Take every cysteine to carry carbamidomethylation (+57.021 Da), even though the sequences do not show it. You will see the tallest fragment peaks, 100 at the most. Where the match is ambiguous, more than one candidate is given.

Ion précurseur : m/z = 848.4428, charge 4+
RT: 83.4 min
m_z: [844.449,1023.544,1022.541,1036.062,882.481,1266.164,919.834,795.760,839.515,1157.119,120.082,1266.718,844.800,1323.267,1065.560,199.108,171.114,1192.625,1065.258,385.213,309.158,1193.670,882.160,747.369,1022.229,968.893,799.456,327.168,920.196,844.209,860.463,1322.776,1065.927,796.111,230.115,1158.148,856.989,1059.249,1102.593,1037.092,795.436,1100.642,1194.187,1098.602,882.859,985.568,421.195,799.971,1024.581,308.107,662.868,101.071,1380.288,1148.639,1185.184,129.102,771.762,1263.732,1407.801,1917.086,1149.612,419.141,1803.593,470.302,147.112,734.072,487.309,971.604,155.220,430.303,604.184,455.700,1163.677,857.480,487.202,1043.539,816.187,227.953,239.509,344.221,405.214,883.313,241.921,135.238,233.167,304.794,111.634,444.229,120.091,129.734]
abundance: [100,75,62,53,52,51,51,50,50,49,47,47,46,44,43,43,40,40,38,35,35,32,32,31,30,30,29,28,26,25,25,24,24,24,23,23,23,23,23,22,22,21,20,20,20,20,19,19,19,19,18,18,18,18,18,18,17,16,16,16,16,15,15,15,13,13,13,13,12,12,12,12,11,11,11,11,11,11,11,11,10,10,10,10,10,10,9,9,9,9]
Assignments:
ion	m/z
y4	487.309
y13 2+	799.456
y17 2+	1036.062
y19 2+ +NQ	1157.119
y20 2+ +A	1192.625
y20 3+	795.436
y21 2+ +F	1266.164
y21 3+	844.449
y23 3+ +LL	919.834
b2 +PT	199.108
b3 +Q	327.168
b4 +C	487.202
b3-H2O	309.158
a2	171.114
internal CFL	421.195
internal KDII	470.302
imm. Q	101.071
imm. F	120.082
Candidate sequences: {"PTQCFLLFANQTEKDIILREDLEELQAR": "90%"}
PTMs: only the fixed ones
Monoisotopic mass: 3389.7289 Da
Error: +3.9 ppm
Explained intensity: 29%
Protein: NADH-cytochrome b5 reductase 1 (CYB5R1, Q9UHQ9)
Protein positions: 205-232
Taxon: Homo sapiens
Measured neutral mass: 3389.742 Da

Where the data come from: The specimen is from Homo sapiens. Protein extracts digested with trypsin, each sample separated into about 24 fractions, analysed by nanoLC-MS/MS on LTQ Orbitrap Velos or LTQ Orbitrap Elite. Spectra were acquired by HCD fragmentation.